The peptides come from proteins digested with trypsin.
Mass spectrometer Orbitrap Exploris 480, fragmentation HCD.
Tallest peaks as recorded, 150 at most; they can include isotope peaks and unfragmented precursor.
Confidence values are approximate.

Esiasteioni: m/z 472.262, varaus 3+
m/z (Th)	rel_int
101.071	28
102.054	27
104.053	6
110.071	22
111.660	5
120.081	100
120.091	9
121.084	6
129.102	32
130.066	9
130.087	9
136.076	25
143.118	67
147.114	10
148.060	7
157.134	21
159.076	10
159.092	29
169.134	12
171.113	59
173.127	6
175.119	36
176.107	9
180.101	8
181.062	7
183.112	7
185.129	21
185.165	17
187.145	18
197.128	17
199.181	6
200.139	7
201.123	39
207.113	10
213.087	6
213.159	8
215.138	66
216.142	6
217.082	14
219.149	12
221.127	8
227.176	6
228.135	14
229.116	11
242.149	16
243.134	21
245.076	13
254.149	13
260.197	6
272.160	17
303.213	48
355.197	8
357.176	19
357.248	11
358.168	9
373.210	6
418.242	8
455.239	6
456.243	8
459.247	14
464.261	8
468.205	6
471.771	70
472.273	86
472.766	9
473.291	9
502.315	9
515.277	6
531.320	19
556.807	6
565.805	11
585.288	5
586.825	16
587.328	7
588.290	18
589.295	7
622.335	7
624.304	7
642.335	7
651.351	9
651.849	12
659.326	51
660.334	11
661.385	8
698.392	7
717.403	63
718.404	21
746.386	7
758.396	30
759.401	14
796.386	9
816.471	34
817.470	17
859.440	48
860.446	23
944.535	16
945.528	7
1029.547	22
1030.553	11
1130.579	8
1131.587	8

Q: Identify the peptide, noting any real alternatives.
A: LEDLQVWLDKR, probability 99%

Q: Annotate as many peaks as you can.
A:
175.12	y1
303.21	y2
418.24	y3
531.32	y4
717.40	y5
816.47	y6
944.54	y7
586.83	y9++
651.35	y10++
243.13	b2
464.26	y7-NH3++
642.34	y10-H2O++
215.14	a2
357.18	internal DLQ
456.24	internal DLQV
101.07	imm Q
102.05	imm E
159.09	imm W
216.14	a2 M+1
587.33	y9++ M+1
651.85	y10++ M+1
718.40	y5 M+1
817.47	y6 M+1

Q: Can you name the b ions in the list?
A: b2.